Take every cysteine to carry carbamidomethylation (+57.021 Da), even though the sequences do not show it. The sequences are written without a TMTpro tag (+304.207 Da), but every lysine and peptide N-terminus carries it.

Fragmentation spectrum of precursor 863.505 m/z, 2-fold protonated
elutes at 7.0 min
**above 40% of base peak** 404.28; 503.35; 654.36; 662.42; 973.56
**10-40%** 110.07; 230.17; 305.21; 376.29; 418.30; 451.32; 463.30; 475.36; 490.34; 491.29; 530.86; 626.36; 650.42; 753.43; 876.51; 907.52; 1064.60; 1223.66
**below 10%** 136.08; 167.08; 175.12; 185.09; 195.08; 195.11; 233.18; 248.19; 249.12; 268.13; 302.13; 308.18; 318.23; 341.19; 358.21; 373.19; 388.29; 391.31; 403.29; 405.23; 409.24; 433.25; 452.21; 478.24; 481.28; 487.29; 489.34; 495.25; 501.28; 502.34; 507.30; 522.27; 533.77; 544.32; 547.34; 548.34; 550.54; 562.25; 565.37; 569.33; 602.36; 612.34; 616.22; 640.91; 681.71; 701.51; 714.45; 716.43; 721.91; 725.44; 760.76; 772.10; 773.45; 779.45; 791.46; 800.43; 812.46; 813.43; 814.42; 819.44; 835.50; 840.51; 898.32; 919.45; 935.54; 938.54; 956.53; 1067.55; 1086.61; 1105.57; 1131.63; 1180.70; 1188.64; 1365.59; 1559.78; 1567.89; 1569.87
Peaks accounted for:
mz,ion
451.32,y1
565.37,y2
662.42,y3
791.46,y4
938.54,y5
1223.66,y8
612.34,y8^2+
404.28,b1
503.35,b2
935.54,b6
1064.60,b7
548.34,y2-NH3
773.45,y4-H2O
376.29,a1
475.36,a2
562.25,int. PSTFE
305.21,tag ion
What it could be:
1) VVPSTFEPNK, 0.99
Formula: C67[13C]14H130N14[15N]4O22 | Calculated mass: 1724.9958 Da | Explained intensity: 37% | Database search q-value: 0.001 | Measured neutral mass: 1724.995 Da | Peptide ends: one end was not made by the enzyme

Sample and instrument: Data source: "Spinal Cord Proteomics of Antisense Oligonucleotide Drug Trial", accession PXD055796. The origin of the sample is Homo sapiens. The sample: run type: fraction series; material: spinal cord tissue; extract: high-pH reversed-phase peptide fraction; fraction: 06. Proteins were proteolysed with trypsin. Spectra were recorded on Orbitrap Astral using HCD fragmentation.